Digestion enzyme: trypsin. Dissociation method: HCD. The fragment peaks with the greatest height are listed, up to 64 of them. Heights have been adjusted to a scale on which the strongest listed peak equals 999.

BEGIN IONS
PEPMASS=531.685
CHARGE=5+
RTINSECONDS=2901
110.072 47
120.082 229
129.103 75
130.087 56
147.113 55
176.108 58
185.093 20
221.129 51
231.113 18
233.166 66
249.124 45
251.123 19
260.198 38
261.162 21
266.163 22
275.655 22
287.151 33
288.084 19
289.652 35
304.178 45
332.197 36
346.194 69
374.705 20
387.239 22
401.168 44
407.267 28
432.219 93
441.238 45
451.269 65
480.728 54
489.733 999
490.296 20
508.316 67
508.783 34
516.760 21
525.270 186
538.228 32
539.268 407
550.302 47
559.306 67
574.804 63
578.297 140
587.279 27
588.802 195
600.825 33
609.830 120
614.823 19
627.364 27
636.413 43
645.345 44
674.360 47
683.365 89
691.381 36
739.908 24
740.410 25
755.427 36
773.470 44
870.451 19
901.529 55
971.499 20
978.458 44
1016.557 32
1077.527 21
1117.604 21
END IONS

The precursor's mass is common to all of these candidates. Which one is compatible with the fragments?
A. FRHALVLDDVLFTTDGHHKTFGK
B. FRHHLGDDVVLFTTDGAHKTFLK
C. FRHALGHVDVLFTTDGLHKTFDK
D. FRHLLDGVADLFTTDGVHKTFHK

B. Matched b and y fragment ions: 4 for A, 30 for B, 3 for C and 3 for D.

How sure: very high
Interpreted peaks: 110.072 = imm H, 120.082 = imm F, 129.103 = y1-H2O, 130.087 = y1-NH3, 147.113 = y1, 221.129 = internal FT-CO, 231.113 = internal FT-H2O, 233.166 = internal LF-CO, 249.124 = internal FT, 260.198 = y2, 261.162 = internal LF, 266.163 = internal HK, 287.151 = b2-NH3, 288.084 = internal GDD, 289.652 = b4++, 304.178 = b2, 346.194 = b5++, 374.705 = b6++, 387.239 = y6++, 401.168 = internal LGDD, 407.267 = y3, 432.219 = b7++, 441.238 = b3, 451.269 = y8++, 480.728 = b8-H2O++, 489.733 = b8++, 508.316 = y4, 508.783 = y9++, 539.268 = b9++, 550.302 = y10-H2O++, 559.306 = y10++, 578.297 = b4, 588.802 = b10++, 600.825 = y11-H2O++, 609.830 = y11++, 636.413 = y5, 645.345 = b11++, 674.360 = b5-NH3, 683.365 = y12++, 691.381 = b5, 739.908 = y13++, 740.410 = y13++ M+1, 773.470 = y6, 901.529 = y8, 978.458 = b8, 1016.557 = y9, 1077.527 = b9, 1117.604 = y10